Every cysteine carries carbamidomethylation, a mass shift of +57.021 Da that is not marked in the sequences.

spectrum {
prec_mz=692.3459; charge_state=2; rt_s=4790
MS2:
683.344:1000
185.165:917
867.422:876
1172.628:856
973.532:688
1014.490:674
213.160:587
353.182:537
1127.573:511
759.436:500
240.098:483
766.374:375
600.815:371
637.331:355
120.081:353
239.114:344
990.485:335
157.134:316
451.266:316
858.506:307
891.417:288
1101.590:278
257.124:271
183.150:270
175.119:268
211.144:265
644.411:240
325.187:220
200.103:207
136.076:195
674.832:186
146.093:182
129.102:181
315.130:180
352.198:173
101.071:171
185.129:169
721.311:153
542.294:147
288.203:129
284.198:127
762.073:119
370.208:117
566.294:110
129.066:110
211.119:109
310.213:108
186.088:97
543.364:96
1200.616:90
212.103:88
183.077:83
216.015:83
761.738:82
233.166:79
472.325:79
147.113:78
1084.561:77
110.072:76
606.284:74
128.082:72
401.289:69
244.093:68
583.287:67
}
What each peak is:
| m/z | ion |
|---|---|
| 175.119 | y1 +R |
| 288.203 | y2 +L |
| 451.266 | y3 +Y |
| 566.294 | y4 +D |
| 637.331 | y5 +A |
| 766.374 | y6 +E |
| 867.422 | y7 +T |
| 1014.490 | y8 +F |
| 1127.573 | y9 +L |
| 257.124 | b2 +QQ |
| 370.208 | b3 +L |
| 239.114 | b2-H2O |
| 240.098 | b2-NH3 |
| 352.198 | b3-H2O |
| 353.182 | b3-NH3 |
| 101.071 | a1 |
| 683.344 | precursor-H2O²⁺ |
| 120.081 | immonium F |
| 136.076 | immonium Y |
Leading candidate: QQLFTEADYLR (prob. 90%)
Theoretical neutral mass: 1382.6830 Da | Mass error: -4.2 ppm | Matched intensity: 43% | Bond coverage: 9 of 10 | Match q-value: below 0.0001 | Observed mass: 1382.677 Da | Stretches of unproven order: none
Probable second peptide in the scan: VIAQDVDTAALLR (2+), giving b2 213.160, b3 284.198, y3 401.289, y4 472.325, y5 543.364, y6 644.411, y7 759.436, y8 858.506, y9 973.532, y10 1101.590, y11 1172.628

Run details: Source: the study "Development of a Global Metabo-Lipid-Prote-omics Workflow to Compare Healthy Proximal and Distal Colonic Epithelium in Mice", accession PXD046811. Organism(s): Mus musculus. The sample: genotype: wild type; health: healthy. The peptides result from digestion with trypsin. Instrument = Q Exactive HF-X; fragmentation = HCD.